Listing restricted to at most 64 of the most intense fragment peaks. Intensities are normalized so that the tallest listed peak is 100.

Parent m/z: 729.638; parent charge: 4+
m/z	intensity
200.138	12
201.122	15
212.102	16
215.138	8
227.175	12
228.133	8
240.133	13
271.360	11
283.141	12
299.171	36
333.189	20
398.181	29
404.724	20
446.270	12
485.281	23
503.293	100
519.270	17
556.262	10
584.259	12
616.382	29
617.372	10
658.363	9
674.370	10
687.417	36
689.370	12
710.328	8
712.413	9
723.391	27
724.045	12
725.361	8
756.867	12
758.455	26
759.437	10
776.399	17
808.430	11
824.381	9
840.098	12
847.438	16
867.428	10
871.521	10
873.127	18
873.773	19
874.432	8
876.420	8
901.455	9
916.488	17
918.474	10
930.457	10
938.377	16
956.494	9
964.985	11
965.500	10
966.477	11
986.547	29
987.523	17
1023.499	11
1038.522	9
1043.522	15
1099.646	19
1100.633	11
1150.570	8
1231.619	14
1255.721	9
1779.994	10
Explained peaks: y_3 +TGR at 333.189, y_4 +I at 446.270, y_5 +G at 503.293, y_6 +L at 616.382, y_7 +A at 687.417, y_8 +A at 758.455, y_9 +L at 871.521, y_10 +D at 986.547, y_11 +I at 1099.646, y_13 +GV at 1255.721, y_24^3 at 840.098, y_25^3 +V at 873.127, b_3 +ANI at 299.171, b_18^2 at 965.500, b_22^2 at 1150.570, y_5-H2O at 485.281, b_18-H2O^2 at 956.494, internal NI-CO at 200.138, internal IT at 215.138, internal NI at 228.133
Candidate sequences:
#1 ANIVDQSHLHDSSQKGVIDLAALGITGR, 90%
Intensity explained: 44% | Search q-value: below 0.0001 | Protein match: Phosphoinositide 3-kinase regulatory subunit 4 (PIK3R4, Q99570) | Position in protein: 802-829 | Species: Homo sapiens | Order not fixed by the main ion series: A1-I3, D5-K15, G16-V17, T26-R28

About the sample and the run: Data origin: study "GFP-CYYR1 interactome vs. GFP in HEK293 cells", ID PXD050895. Source organism: Homo sapiens. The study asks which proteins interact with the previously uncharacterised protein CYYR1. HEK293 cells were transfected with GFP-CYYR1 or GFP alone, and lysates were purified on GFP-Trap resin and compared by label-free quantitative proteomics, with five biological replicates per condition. Experimental condition: strain: HEK293; material: cell lysate; extract: GFP-Trap affinity pull-down. Proteins were digested with trypsin. The instrument was Q Exactive HF-X, and the fragmentation method was HCD.